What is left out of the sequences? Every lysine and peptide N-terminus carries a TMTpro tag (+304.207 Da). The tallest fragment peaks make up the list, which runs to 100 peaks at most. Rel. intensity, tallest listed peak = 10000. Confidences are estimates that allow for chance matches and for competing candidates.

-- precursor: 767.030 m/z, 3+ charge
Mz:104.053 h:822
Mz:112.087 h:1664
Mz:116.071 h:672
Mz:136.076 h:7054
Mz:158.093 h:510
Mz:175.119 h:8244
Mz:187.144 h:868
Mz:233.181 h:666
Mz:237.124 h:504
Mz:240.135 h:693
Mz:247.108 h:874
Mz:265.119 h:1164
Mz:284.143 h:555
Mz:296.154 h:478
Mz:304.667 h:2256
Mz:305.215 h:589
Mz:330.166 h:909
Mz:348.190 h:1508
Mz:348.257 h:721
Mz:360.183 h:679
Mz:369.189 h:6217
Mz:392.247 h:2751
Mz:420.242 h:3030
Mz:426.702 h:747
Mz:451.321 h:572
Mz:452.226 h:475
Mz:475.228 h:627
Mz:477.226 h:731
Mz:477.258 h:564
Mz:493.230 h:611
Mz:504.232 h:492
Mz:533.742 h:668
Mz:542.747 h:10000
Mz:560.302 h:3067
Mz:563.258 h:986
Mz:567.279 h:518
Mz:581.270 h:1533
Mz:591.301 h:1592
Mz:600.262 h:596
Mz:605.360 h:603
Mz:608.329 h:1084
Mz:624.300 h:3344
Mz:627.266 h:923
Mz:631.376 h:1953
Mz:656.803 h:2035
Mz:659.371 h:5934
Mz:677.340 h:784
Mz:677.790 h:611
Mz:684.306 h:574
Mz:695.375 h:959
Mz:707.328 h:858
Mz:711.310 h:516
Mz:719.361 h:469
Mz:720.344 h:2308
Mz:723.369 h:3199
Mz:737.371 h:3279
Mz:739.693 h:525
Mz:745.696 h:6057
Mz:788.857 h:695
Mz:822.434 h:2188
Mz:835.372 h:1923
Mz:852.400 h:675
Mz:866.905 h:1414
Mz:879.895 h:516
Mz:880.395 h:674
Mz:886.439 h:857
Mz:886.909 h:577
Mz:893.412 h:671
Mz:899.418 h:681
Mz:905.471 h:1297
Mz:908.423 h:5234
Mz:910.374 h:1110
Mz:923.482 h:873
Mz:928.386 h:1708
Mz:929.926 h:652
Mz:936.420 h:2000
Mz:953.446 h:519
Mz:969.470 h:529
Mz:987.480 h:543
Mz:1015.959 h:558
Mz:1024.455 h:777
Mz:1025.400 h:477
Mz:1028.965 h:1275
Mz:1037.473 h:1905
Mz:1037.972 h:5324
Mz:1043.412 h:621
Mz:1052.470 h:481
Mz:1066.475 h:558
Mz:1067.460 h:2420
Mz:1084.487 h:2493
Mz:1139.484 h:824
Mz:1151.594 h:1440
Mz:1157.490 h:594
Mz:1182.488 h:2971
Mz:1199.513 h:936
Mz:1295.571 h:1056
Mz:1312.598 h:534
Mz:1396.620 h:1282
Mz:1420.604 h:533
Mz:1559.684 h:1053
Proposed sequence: DM[Oxidation]GVYTLDMTDENYRR
Posterior probability: 99%
Mods: oxidation on M2
Chemical formula: C90[13C]7H152N24[15N]2O34S2
Calculated mass: 2298.0581 Da
Share of listed intensity explained: 73%
Backbone bonds with an ion: 13 of 15
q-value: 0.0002
From protein: Cell adhesion molecule CEACAM1 (Ceacam1, P31809)
Species: Mus musculus
Labelled peaks: immonium M 104.053 | immonium R-NH3 112.087 | immonium Y 136.076 | y1-NH3 158.093 | y1 175.119 | int(YT-CO) 237.124 | int(YT-H2O) 247.108 | int(YT) 265.119 | y4-NH3++ 296.154 | y4++ 304.667 | cleaved tag 305.215 | int(TLD) 330.166 | y5-H2O++ 360.183 | y5++ 369.189 | a1 392.247 | b1 420.242 | y6++ 426.702 | y7++ 477.226 | y3-NH3 477.258 | int(YTLD) 493.230 | y8-H2O++ 533.742 | y8++ 542.747 | b3-CH4SO 560.302 | int(ENYR) 563.258 | b2 567.279 | y4-NH3 591.301 | y9++ 600.262 | y4 608.329 | b3 624.300 | y10++ 656.803 | b4-CH4SO 659.371 | a4 695.375 | y11++ 707.328 | y5-H2O 719.361 | y5-NH3 720.344 | b4 723.369 | y5 737.371 | parent-CH4SO+++ 745.696 | y12++ 788.857 | b5-CH4SO 822.434 | y6-NH3 835.372 | y6 852.400 | y14++ 866.905 | b5 886.439 | b6-CH4SO 923.482 | y7-NH3 936.420 | y7 953.446 | b6-H2O 969.470 | b6 987.480 | y8-H2O 1066.475 | y8-NH3 1067.460 | y8 1084.487 | b8-CH4SO 1151.594 | y9-NH3 1182.488 | y9 1199.513 | y10-NH3 1295.571 | y10 1312.598 | y11-NH3 1396.620 | y12-NH3 1559.684

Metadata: The sample material stems from Mus musculus. The sample: run type: fraction series; material: liver; fraction: 22. Protein cleavage by trypsin. Instrument = Orbitrap Exploris 480; fragmentation = HCD.